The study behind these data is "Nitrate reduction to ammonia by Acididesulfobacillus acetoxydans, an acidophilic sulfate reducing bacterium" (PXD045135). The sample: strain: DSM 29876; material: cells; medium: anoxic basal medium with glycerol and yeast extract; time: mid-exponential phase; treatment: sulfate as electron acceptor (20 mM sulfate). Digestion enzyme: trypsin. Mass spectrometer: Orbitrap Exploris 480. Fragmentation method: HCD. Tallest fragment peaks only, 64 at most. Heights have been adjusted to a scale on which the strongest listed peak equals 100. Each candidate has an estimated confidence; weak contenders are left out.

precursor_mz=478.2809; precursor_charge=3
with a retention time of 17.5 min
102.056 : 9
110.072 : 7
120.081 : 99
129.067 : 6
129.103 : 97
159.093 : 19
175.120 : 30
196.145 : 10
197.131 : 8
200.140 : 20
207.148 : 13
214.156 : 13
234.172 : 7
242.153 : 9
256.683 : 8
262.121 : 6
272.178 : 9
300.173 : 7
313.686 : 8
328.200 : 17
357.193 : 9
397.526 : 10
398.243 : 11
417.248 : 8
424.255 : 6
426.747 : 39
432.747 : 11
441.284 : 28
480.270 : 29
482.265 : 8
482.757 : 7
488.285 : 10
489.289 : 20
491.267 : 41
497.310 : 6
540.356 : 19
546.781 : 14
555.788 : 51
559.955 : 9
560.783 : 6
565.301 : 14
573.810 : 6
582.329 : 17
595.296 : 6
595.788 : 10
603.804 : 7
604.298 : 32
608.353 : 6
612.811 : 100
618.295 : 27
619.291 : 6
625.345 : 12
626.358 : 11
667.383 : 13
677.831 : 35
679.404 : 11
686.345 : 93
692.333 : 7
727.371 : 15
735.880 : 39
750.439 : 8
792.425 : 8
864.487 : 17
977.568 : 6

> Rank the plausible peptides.
  VGLWINAAKPHAR	99%

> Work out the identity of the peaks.
y1: 175.120
y4: 480.270
y6: 679.404
y7: 750.439
y8: 864.487
y8++: 432.747
y9: 977.568
y9++: 489.289
y10++: 582.329
y12++: 667.383
y10-NH3++: 573.810
a2: 129.103
internal GLW: 357.193
H immonium: 110.072
W immonium: 159.093
Probable co-eluting peptide: AKQIVFNEEARHALER, 4+, precursor 478.51. Ions: b2 200.140, b3 328.200, y3 417.248, b4 441.284, y4 488.285, b5 540.356, y5 625.345